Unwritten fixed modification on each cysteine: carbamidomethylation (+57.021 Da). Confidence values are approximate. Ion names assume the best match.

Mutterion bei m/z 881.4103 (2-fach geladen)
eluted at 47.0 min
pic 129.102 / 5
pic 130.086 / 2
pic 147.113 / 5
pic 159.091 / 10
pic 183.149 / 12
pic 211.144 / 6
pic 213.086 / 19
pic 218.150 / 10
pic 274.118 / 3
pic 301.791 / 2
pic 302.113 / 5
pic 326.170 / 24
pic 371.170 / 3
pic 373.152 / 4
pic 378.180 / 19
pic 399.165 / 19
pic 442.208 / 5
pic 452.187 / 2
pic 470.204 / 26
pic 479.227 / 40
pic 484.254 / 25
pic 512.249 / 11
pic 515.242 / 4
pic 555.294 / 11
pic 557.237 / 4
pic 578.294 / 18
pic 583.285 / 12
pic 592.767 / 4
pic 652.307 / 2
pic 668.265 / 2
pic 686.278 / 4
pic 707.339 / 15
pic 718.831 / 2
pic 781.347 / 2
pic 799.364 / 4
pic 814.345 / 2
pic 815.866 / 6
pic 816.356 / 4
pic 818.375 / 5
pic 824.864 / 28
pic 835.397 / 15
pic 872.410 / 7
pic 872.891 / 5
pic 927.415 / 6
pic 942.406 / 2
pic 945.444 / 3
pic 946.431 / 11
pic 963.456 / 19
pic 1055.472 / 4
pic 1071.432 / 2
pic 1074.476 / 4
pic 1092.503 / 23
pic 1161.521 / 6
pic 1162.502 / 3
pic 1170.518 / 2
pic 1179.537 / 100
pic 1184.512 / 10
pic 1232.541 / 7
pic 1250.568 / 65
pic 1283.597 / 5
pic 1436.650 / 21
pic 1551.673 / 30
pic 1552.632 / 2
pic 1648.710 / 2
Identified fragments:
- y1, 147.113
- y2, 218.150
- y3, 378.180
- y4, 479.227
- y5, 578.294
- y6, 707.339
- y7, 835.397
- y8, 963.456
- y9, 1092.503
- y10, 1179.537
- y11, 1250.568
- y12, 1436.650
- y12^2+, 718.831
- y13, 1551.673
- y14, 1648.710
- y14^2+, 824.864
- b2, 211.144
- b3, 326.170
- b4, 512.249
- b5, 583.285
- b7, 799.364
- b8, 927.415
- b9, 1055.472
- b10, 1184.512
- b11, 1283.597
- y1-H2O, 129.102
- y1-NH3, 130.086
- y7-NH3, 818.375
- y8-H2O, 945.444
- y8-NH3, 946.431
- y9-H2O, 1074.476
- y10-H2O, 1161.521
- y10-NH3, 1162.502
- y11-H2O, 1232.541
- y14-H2O^2+, 815.866
- y14-NH3^2+, 816.356
- b6-H2O, 652.307
- b7-H2O, 781.347
- a2, 183.149
- a4, 484.254
- a5, 555.294
- parent-H2O^2+, 872.410
- parent-NH3^2+, 872.891
- internal PD, 213.086
- internal DW-CO, 274.118
- internal DW, 302.113
- internal DWA, 373.152
- internal PDW, 399.165
- internal PDWA, 470.204
- internal PDWAS, 557.237
- internal PDWASE, 686.278
- immonium W, 159.091
Peptide: LPDWASEQQEVTCAK
Match confidence: 0.99
Alternatives: none
Monoisotopic mass: 1760.8039 Da | Share of listed intensity explained: 96% | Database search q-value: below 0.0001 | Taxon: Sordaria macrospora | Neutral mass: 1760.806 Da | Order not fixed by the main ion series: none

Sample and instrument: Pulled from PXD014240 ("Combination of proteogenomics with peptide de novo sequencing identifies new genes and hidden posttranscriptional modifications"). Sample origin: Sordaria macrospora. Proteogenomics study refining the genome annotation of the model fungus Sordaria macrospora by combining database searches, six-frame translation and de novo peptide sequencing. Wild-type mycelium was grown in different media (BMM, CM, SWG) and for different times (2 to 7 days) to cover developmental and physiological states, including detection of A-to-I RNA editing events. Sample details: strain: R19027 (wild type); genotype: wild type; genome: PRJNA391581; material: mycelium; time: 7 days; medium: BMM liquid medium; method: trypsin digestion, pH 8. For digestion, trypsin was used.